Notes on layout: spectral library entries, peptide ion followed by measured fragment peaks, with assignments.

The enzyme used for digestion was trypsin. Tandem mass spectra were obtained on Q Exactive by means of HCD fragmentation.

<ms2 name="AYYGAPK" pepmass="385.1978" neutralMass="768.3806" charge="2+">
<mz>136.075 244.165 207.112 535.286 110.071 372.223 226.154 129.102 147.112 731.294 487.224 434.679 315.202 221.091 602.253 175.119 235.106 130.087 143.118 698.351 299.138 292.128 119.049 290.160 183.124 112.087 225.043 267.108 308.171 158.093 498.201 480.189 272.131 416.670 239.093 209.128 166.061 208.501 134.060 713.288 116.071 367.066 400.194 141.102 226.118 171.112</mz>
<int>100 66 55 31 18 15 13 12 11 8 7 7 6 6 5 5 5 4 4 4 3 3 3 3 2 2 2 2 2 2 2 2 2 2 1 1 1 1 1 1 1 1 1 1 1 1</int>
<ion>"imm(Y)" "y2" "a2" "y5" "" "y4" "y2-H2O" "y1-H2O" "y1" "" "" "" "y3" "internal YG" "" "" "b2" "y1-NH3" "" "y6" "" "internal YGA" "" "" "" "" "" "" "" "" "" "" "" "" "" "" "" "" "" "" "" "" "" "" "internal GAP" ""</ion>
</ms2>
How sure: very high, 99%

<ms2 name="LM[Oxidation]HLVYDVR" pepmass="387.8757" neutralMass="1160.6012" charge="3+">
<mz>274.187 110.071 175.119 136.076 662.349 120.081 204.134 398.185 129.102 221.128 462.246 334.187 142.110 147.113 552.278 185.165 130.086 187.143 444.217 158.092 433.206 547.309 504.242 221.103 330.161 561.260 526.243 543.277 651.348 291.673 199.181 251.103 511.270 317.217 764.426 451.218 275.169 403.227 355.068 285.100 346.139 197.127 251.148 316.167 257.161 186.124 546.306 660.321 459.225 223.155 390.198 336.191 426.181 444.725 129.054 169.133 483.274 187.108 299.061 587.327 167.055 259.676 170.104 112.087</mz>
<int>100 64 49 38 31 30 27 27 24 23 22 17 17 17 17 17 16 14 13 12 12 12 11 11 11 10 10 10 9 9 9 9 9 9 9 8 8 8 8 8 8 7 7 7 7 7 6 6 6 6 6 6 6 6 6 6 6 5 5 5 5 5 4 4</int>
<ion>"y2" "imm(H)" "y1" "imm(Y)" "" "" "" "b3" "" "" "" "b3-CH4SO" "" "" "y4" "" "" "" "" "y1-NH3" "" "" "" "" "" "" "" "" "y5" "" "" "" "b4" "" "y6" "" "" "" "" "" "" "b2-CH4SO" "" "" "y2-NH3" "" "" "" "" "" "" "" "" "" "" "" "a4" "" "" "" "" "" "" "imm(R-NH3)"</ion>
</ms2>
How sure: very high, 99%

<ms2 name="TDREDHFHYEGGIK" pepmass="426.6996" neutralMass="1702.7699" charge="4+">
<mz>110.071 136.076 130.086 129.102 147.113 505.724 901.377 519.722 374.240 120.081 617.250 754.308 873.383 503.285 363.663 257.139 285.134 485.272 337.486 143.118 377.659 883.366 510.718 401.178 666.342 265.118 516.207 496.718 119.050 293.113 260.197 463.194 722.797 341.649 694.283 653.262 244.092 317.218 587.254 373.182 455.700 800.342 545.267 402.207 329.184 301.129 685.282 175.119 129.091 599.242 469.202 311.171 455.200 502.227 497.714 208.502 601.256 615.254 772.325 313.653 451.192 411.685 672.271 534.916</mz>
<int>100 89 41 37 34 27 25 21 21 20 20 14 13 12 11 8 8 8 7 7 7 7 7 7 7 6 6 6 5 5 5 5 5 5 5 5 5 4 4 4 4 4 4 4 4 4 4 3 3 3 3 3 3 3 3 3 3 3 3 3 3 3 3 3</int>
<ion>"imm(H)" "imm(Y)" "y1-NH3" "y1-H2O" "y1" "" "b7" "b8²⁺" "y4" "imm(F)" "b5" "b6" "a7" "y5" "" "internal HF-CO" "internal HF" "y5-H2O" "" "" "b6²⁺" "b7-H2O" "b8-H2O²⁺" "b9³⁺" "y6" "internal YE-CO" "internal DRED" "" "" "internal YE" "y2" "b11³⁺" "b12²⁺" "" "b11²⁺" "" "internal EGG" "y3" "" "b3" "" "" "" "y7²⁺" "" "b7³⁺" "b11-H2O²⁺" "" "" "b5-H2O" "" "" "" "b4" "" "" "b9²⁺" "" "" "" "b7²⁺" "" "" "y13³⁺"</ion>
</ms2>
How sure: very high, 99%

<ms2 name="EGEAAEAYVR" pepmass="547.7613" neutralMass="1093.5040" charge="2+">
<mz>248.160 175.119 708.365 637.330 508.286 129.102 298.103 779.400 147.113 369.139 169.061 201.086 136.075 529.298 434.224 323.135 204.135 187.071 530.276 130.049 300.156 437.250 110.072 401.202 270.108 130.086 171.113 359.192 120.081 230.149 895.414 504.993 257.160 180.102 201.123 159.077 301.186 158.093 503.998 226.120 351.129 908.451 619.326 316.114 330.167 141.065 200.103 115.087 231.098 141.102 258.108 186.124 274.186 298.140 143.118 218.150 383.192 169.097 345.193 965.475 485.987 213.087 420.225 272.123</mz>
<int>100 92 87 85 78 72 68 59 49 42 33 33 29 27 26 25 25 25 24 24 23 23 23 22 21 20 19 17 17 16 16 16 16 16 15 14 14 13 13 13 13 12 12 11 11 11 11 11 11 11 11 11 11 10 10 10 9 9 9 9 9 9 9 9</int>
<ion>"" "y1" "y6" "y5" "y4" "" "b3-H2O" "y7" "" "b4-H2O" "b2-H2O" "internal EA" "imm(Y)" "" "" "" "" "b2" "" "" "" "y3" "" "" "" "" "" "" "" "" "" "" "y2-NH3" "" "" "a2" "" "y1-NH3" "" "" "" "y8" "" "b3" "" "" "" "" "" "" "internal GEA" "" "y2" "" "" "" "" "" "" "y9" "" "" "y3-NH3" "internal EAA"</ion>
</ms2>
How sure: very high, 99%

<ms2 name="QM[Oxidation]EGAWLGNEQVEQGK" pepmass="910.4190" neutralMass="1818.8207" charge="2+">
<mz>988.467 445.138 516.175 259.074 1101.547 461.234 204.134 195.076 1287.631 332.192 443.223 702.254 560.304 901.412 869.410 276.101 381.139 315.169 515.195 388.114 314.182 129.102 688.362 159.091 817.404 184.108 971.435 167.081 931.448 1544.747 815.339 387.132 452.178 258.090 671.330 1084.511 638.256 147.113 814.349 212.103 405.142 1270.597 240.097 427.126 674.265 324.119 637.268 528.237 1415.671 533.202 1358.667 701.267 130.086 178.050 750.361 488.183 751.347 186.123 970.458 1545.714 498.161 341.142 426.189 1341.597</mz>
<int>100 90 57 57 54 49 37 33 32 32 27 25 24 22 22 20 19 19 15 15 15 14 14 13 12 12 12 12 11 10 9 9 9 9 9 9 9 9 8 8 8 8 8 8 7 7 7 7 7 7 7 6 6 6 6 6 6 6 6 6 6 5 5 5</int>
<ion>"y9" "b4-NH3" "b5-NH3" "b2-NH3" "y10" "y4" "y2" "" "y11" "y3" "y4-H2O" "b6-NH3" "y5" "prec-H2O²⁺" "" "b2" "" "y3-NH3" "b5-H2O" "b3-NH3" "y3-H2O" "y1-H2O" "y6" "imm(W)" "y7" "" "y9-NH3" "" "y8" "" "b7-NH3" "b3-H2O" "" "b2-H2O" "y6-NH3" "" "" "y1" "b7-H2O" "b2-CH4SO" "b3" "y11-NH3" "" "" "" "" "" "" "" "b5" "y12" "b6-H2O" "y1-NH3" "" "" "" "" "y2-H2O" "y9-H2O" "" "" "b3-CH4SO" "" "b12-H2O"</ion>
</ms2>
How sure: very high, 99%

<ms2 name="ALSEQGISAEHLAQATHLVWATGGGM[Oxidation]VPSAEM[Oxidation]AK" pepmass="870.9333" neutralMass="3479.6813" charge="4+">
<mz>749.348 375.177 685.350 157.133 185.128 979.003 652.297 1243.627 1107.573 1108.552 848.416 110.072 159.091 365.182 929.471 979.992 565.263 588.295 1072.532 837.411 1152.051 1317.131 887.448 217.081 1149.076 383.190 872.934 476.216 343.179 1016.002 1072.053 272.159 886.943 1267.543 784.414 468.209 219.115 319.105 731.333 301.862 130.065 301.187 147.112 1123.542 603.242 129.102 864.435 1166.502 385.168 494.226 960.385 1149.559 501.268 254.149 1234.614 951.472 1151.554 1187.084 205.065 1204.562 1152.576 424.711 930.491 1285.628</mz>
<int>100 37 36 27 17 14 12 12 10 10 9 8 7 7 6 6 6 6 6 6 5 5 5 5 5 5 5 5 5 5 5 4 4 4 4 4 4 4 4 4 4 4 4 4 3 3 3 3 3 3 3 3 3 3 3 3 3 3 3 3 3 3 3 3</int>
<ion>"y7" "y7²⁺" "y7-CH4SO" "a2" "b2" "b19²⁺" "y6" "b25²⁺" "b21²⁺" "" "y8" "imm(H)" "imm(W)" "y3" "b18²⁺" "" "y5" "y6-CH4SO" "" "" "" "b26²⁺" "" "internal SE" "b22-H2O²⁺" "b4-H2O" "b17²⁺" "y4-H2O" "y7-CH4SO²⁺" "" "b20²⁺" "b3" "" "y13" "y8-CH4SO" "" "" "internal GGGM[Oxidation]" "y7-H2O" "" "" "y3-CH4SO" "y1" "b11" "internal PSAEM[Oxidation]A" "y1-H2O" "b17-NH3²⁺" "y12" "internal PSAE" "y4" "" "b22-NH3²⁺" "y5-CH4SO" "b3-H2O" "b25-H2O²⁺" "" "" "" "internal GM[Oxidation]" "" "" "y8²⁺" "" ""</ion>
</ms2>
How sure: very high, 99%